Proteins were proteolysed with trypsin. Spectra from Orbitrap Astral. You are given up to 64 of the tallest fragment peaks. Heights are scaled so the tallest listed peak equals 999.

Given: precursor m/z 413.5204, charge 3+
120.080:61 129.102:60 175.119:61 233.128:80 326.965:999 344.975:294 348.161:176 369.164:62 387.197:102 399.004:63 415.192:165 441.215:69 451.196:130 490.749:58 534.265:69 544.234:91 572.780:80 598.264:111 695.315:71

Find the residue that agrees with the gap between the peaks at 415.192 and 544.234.
Measured gap 129.042 versus residue mass 129.043: a match to glutamate (E).

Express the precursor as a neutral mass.
1237.539 Da, obtained as 3 × (m/z − 1.00728).

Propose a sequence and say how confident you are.
NKDGEPFM(+15.99)ER (prob. 99%)

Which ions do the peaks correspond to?
175.119 y1
451.196 y3
598.264 y4
695.315 y5
348.161 y5++
415.192 b4
544.234 b5
534.265 y4-CH4SO
387.197 a4
120.080 imm. F

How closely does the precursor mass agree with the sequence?
The error is -0.3 ppm, given a calculated m/z of 413.5205.

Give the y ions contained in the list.
y1, y3, y4 and y5.

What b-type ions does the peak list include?
b4 and b5.

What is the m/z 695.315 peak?
You are looking at y5 at m/z 695.315, which corresponds to the last 5 residues (PFMER), charge 1+.